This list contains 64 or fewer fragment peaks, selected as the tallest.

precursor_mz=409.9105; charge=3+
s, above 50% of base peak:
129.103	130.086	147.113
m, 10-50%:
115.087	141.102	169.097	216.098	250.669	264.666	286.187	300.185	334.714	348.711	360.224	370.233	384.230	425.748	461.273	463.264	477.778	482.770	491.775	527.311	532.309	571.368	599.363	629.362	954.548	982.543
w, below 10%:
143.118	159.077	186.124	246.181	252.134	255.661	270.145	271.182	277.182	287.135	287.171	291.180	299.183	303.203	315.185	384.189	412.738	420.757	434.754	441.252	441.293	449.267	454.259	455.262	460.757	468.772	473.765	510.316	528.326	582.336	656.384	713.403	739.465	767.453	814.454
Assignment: AARK(me)SAPATGGVK (confidence 85%); AAR(me)KSAPATGGVK (confidence 5%)
Modified residues: methylation on K4
Mass error: +0.1 ppm
Neutral mass: 1226.710 Da
Order taken from the database: A1-R3
Interpreted peaks for the first candidate:
115.087 a2
129.103 y1-H2O
130.086 y1-NH3
141.102 int(AP-CO)
147.113 y1
159.077 int(SA)
169.097 int(AP)
216.098 int(TGG)
246.181 y2
252.134 int(PAT-H2O)
255.661 b5-H2O(2+)
264.666 b5(2+)
270.145 int(PAT)
287.135 int(ATGG)
291.180 b6-H2O(2+)
299.183 b3
300.185 b6(2+)
303.203 y3
315.185 y7(2+)
348.711 b7(2+)
360.224 y4
384.189 int(PATGG)
384.230 b8(2+)
425.748 b9-H2O(2+)
434.754 b9(2+)
441.293 b4
454.259 b10-H2O(2+)
461.273 y5
463.264 b10(2+)
482.770 b11-H2O(2+)
491.775 b11(2+)
510.316 b5-H2O
528.326 b5
532.309 y6
571.368 a6
582.336 b6-NH3
599.363 b6
629.362 y7
767.453 b8
954.548 a11
982.543 b11

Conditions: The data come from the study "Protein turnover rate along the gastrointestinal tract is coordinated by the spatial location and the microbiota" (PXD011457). The sample is from Mus musculus. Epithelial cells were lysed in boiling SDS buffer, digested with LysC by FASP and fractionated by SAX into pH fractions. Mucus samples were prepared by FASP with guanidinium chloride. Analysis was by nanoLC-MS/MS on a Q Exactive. Sample conditions: treatment: germ-free. Frag. method: HCD.